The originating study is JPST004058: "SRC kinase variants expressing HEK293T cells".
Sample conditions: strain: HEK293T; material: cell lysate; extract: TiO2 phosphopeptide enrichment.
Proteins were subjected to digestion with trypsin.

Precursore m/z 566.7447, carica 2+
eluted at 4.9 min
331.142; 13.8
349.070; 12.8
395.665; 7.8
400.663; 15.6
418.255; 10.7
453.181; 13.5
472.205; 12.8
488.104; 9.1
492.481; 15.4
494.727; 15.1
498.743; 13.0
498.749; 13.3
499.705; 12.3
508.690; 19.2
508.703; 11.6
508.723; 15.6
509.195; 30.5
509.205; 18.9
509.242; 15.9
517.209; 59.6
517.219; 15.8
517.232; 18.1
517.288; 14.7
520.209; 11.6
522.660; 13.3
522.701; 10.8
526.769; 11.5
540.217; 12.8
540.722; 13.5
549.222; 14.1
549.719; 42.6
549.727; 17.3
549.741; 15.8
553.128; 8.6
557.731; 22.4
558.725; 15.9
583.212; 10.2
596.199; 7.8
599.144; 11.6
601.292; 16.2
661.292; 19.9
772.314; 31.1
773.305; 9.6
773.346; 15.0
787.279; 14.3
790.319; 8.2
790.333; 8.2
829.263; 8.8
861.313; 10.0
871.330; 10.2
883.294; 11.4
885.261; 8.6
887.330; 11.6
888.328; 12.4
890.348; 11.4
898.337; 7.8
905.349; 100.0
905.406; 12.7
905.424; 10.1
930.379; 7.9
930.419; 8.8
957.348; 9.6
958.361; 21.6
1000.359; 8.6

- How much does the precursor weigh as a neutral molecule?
  By the relation M = (m/z − 1.00728) × 2, M is 1131.475 Da.

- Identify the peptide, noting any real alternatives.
  VQDEY(ph)SRR (99%)

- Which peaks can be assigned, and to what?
  y4^2+: 331.14
y5^2+: 395.67
y3: 418.26
y6^2+: 453.18
b4: 472.21
internal DEY(ph): 488.10
y7-17^2+: 508.69
y7^2+: 517.21
parent-18^2+: 557.73
y4: 661.29
y5-18: 772.31
y5-17: 773.31
y5: 790.32
y6-18: 887.33
y6-17: 888.33
y6: 905.35
b7: 958.36

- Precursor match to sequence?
  Theoretical m/z = 566.7428, thus error = +3.4 ppm.

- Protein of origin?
  Synaptic vesicle glycoprotein 2A (SV2A, Q7L0J3), residues 37 to 44.

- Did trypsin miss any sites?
  The number of missed sites is 1: after R7.